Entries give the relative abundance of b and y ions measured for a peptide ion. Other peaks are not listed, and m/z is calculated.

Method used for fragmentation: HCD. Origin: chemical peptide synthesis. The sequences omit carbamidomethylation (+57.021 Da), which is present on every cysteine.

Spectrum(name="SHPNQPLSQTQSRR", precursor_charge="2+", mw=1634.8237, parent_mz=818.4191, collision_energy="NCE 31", peak_mz=[706.374, 225.098, 175.119, 1461.719, 1072.586, 564.253, 1411.740, 1200.644, 436.194], ab=[1000, 337, 272, 100, 99, 94, 46, 29, 23], ann=["y12++", "b2+", "y1+", "b13+", "y9+", "b5+", "y12+", "y10+", "b4+"])

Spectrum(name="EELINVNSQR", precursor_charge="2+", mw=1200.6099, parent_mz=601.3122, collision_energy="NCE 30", peak_mz=[717.364, 259.092, 830.448, 504.252, 603.321, 372.177, 943.532, 390.210, 175.119, 415.728, 303.178, 485.261, 472.270, 698.372, 359.186, 599.304, 1072.575], ab=[1000, 362, 360, 319, 220, 209, 199, 68, 32, 18, 18, 17, 13, 11, 10, 9, 3], ann=["y6+", "b2+", "y7+", "y4+", "y5+", "b3+", "y8+", "y3+", "y1+", "y7++", "y2+", "b4+", "y8++", "b6+", "y6++", "b5+", "y9+"])

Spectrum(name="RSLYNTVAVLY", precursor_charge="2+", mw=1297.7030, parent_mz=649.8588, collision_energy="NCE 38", peak_mz=[905.484, 735.378, 1004.552, 182.081, 295.165, 368.193, 834.447, 634.331, 520.288, 417.727, 244.140, 357.224, 1117.636, 317.669], ab=[1000, 619, 405, 339, 283, 260, 247, 172, 86, 64, 47, 47, 35, 27], ann=["b8+", "b6+", "b9+", "y1+", "y2+", "b6++", "b7+", "b5+", "b4+", "b7++", "b2+", "b3+", "b10+", "b5++"])

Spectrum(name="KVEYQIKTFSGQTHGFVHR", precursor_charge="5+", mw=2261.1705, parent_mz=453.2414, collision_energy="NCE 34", peak_mz=[615.336, 175.119, 376.701, 563.281, 312.178, 520.277, 411.246, 752.395, 427.225, 519.765, 558.315, 687.339, 636.815, 357.213, 761.419, 853.443, 751.387, 569.319, 648.335, 251.470, 501.260, 228.171, 495.785, 156.593, 635.995, 641.346, 1125.555, 285.152, 491.254, 504.268], ab=[1000, 854, 544, 425, 416, 277, 257, 254, 224, 221, 208, 175, 138, 135, 134, 118, 103, 79, 72, 65, 59, 55, 54, 52, 50, 31, 27, 27, 26, 22], ann=["y5+", "y1+", "y6++", "y10++", "y2+", "b4+", "y3+", "y6+", "y7++", "y9++", "y4+", "y12++", "y11++", "b3+", "b6+", "y7+", "y13++", "b9++", "b5+", "y6+++", "y13+++", "b2+", "b8++", "y2++", "y16+++", "b11++", "y10+", "y7+++", "y8++", "b13+++"])

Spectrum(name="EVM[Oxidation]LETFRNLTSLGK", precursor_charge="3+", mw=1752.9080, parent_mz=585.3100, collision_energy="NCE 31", peak_mz=[689.888, 633.346, 568.825, 763.406, 204.134, 518.301, 147.113, 505.298, 404.250, 229.118, 317.218, 732.425, 444.767, 376.154, 812.940, 1136.642, 618.382, 1035.595, 1265.685, 489.238], ab=[1000, 985, 679, 563, 278, 141, 136, 111, 100, 94, 91, 88, 60, 38, 23, 15, 13, 13, 11, 8], ann=["y12++", "y11++", "y10++", "y13++", "y2+", "y9++", "y1+", "y5+", "y4+", "b2+", "y3+", "y7+", "y8++", "b3+", "y14++", "y10+", "y6+", "y9+", "y11+", "b4+"])

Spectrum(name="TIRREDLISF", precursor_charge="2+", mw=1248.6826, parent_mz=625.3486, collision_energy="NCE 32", peak_mz=[386.209, 253.118, 442.751, 499.293, 542.809, 166.086, 328.696, 771.411, 527.341, 879.457, 518.283, 574.825, 215.139, 479.286], ab=[1000, 307, 193, 192, 190, 185, 55, 43, 36, 35, 23, 21, 18, 14], ann=["b6++", "y2+", "b7++", "b8++", "b9++", "y1+", "b5++", "b6+", "b4+", "y7+", "y8++", "y9++", "b2+", "y4+"])

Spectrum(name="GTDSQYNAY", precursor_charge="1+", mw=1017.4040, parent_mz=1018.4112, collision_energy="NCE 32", peak_mz=[361.135, 489.194, 274.103, 652.257, 837.337, 159.076, 253.118, 182.081], ab=[1000, 518, 507, 351, 315, 266, 186, 121], ann=["b4+", "b5+", "b3+", "b6+", "b8+", "b2+", "y2+", "y1+"])

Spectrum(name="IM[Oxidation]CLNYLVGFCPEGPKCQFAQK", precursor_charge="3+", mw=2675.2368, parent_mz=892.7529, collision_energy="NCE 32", peak_mz=[1289.631, 261.127, 421.157, 1063.535, 827.379, 1653.751, 645.319, 933.456, 876.913, 1006.514, 346.208, 725.334, 781.366, 147.113, 532.271, 1449.661, 275.171, 811.348, 1014.987, 1128.551, 1072.009, 493.277, 648.284, 1208.566], ab=[1000, 715, 710, 600, 560, 424, 404, 351, 349, 302, 299, 287, 262, 249, 220, 215, 211, 203, 177, 151, 150, 130, 103, 100], ann=["y11+", "b2+", "b3+", "y9+", "y14++", "y14+", "y11++", "y16++", "y15++", "y8+", "y3+", "y12++", "y6+", "y1+", "y9++", "y12+", "y2+", "b6+", "y17++", "y19++", "y18++", "y4+", "b5+", "y20++"])

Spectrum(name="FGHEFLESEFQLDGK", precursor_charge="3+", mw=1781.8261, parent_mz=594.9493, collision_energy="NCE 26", peak_mz=[707.372, 923.447, 432.245, 560.304, 731.351, 860.394, 319.161, 204.134, 836.415, 354.190, 618.267, 1076.468, 430.701, 947.426, 471.199, 538.738, 474.217, 462.227, 1052.490, 818.386, 342.156, 612.272, 366.179, 147.113, 1223.537, 676.301, 280.656, 790.357, 526.748, 1351.595, 309.637, 732.843], ab=[1000, 524, 423, 415, 413, 354, 276, 265, 242, 238, 228, 203, 161, 155, 107, 101, 99, 94, 88, 70, 60, 42, 41, 35, 31, 30, 22, 19, 15, 13, 12, 11], ann=["y6+", "y8+", "y4+", "y5+", "b6+", "b7+", "y3+", "y2+", "y7+", "y6++", "b5+", "b9+", "b7++", "b8+", "b4+", "b9++", "b8++", "y8++", "y9+", "y14++", "b3+", "b10++", "b6++", "y1+", "b10+", "b11++", "y5++", "b13++", "y9++", "b11+", "b5++", "b12++"])

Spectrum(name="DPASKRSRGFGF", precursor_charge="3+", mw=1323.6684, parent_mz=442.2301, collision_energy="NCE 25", peak_mz=[556.802, 605.328, 521.283, 213.087, 166.086, 477.767, 580.302, 284.124, 413.720, 223.108, 551.791, 670.331, 371.156, 449.746], ab=[1000, 325, 309, 65, 47, 46, 43, 25, 18, 14, 9, 7, 6, 3], ann=["y10++", "y11++", "y9++", "b2+", "y1+", "y8++", "b11++", "b3+", "y7++", "y2+", "b10++", "y6+", "b4+", "b8++"])

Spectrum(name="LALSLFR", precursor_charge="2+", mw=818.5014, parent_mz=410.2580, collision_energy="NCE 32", peak_mz=[635.388, 522.303, 706.425, 185.128, 175.119, 435.271, 322.187, 298.213, 385.245, 318.197], ab=[1000, 709, 590, 387, 172, 146, 74, 9, 8, 7], ann=["y5+", "y4+", "y6+", "b2+", "y1+", "y3+", "y2+", "b3+", "b4+", "y5++"])

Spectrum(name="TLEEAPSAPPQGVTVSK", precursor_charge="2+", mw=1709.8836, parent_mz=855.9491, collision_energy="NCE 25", peak_mz=[1167.637, 912.515, 544.261, 799.383, 584.322, 473.224, 1238.674, 215.139, 344.182, 619.841, 434.261, 983.552, 1070.584, 234.145, 1367.717, 815.462, 748.883, 728.346, 641.314, 590.351, 1277.637, 456.761, 333.213, 1496.759, 1477.753, 147.113, 896.436, 1378.685, 533.329, 1121.547, 1564.785], ab=[1000, 609, 236, 164, 158, 108, 92, 85, 76, 71, 58, 52, 48, 45, 41, 31, 26, 21, 20, 19, 15, 13, 13, 13, 10, 8, 6, 6, 6, 5, 4], ann=["y12+", "y9+", "b5+", "b8+", "y12++", "b4+", "y13+", "b2+", "b3+", "y13++", "y4+", "y10+", "y11+", "y2+", "y14+", "y8+", "y15++", "b7+", "b6+", "y6+", "b13+", "y9++", "y3+", "y15+", "b15+", "y1+", "b9+", "b14+", "y5+", "b11+", "b16+"])

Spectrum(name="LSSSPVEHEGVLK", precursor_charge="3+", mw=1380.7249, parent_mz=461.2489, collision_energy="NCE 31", peak_mz=[504.280, 634.828, 147.113, 547.796, 201.123, 1007.552, 811.431, 591.312, 682.388, 910.499, 260.197, 416.287, 545.329, 455.753, 1094.584, 1122.543, 406.219], ab=[1000, 278, 274, 273, 212, 183, 181, 175, 140, 100, 93, 66, 53, 33, 28, 26, 23], ann=["y9++", "y12++", "y1+", "y10++", "b2+", "y9+", "y7+", "y11++", "y6+", "y8+", "y2+", "y4+", "y5+", "y8++", "y10+", "b11+", "y7++"])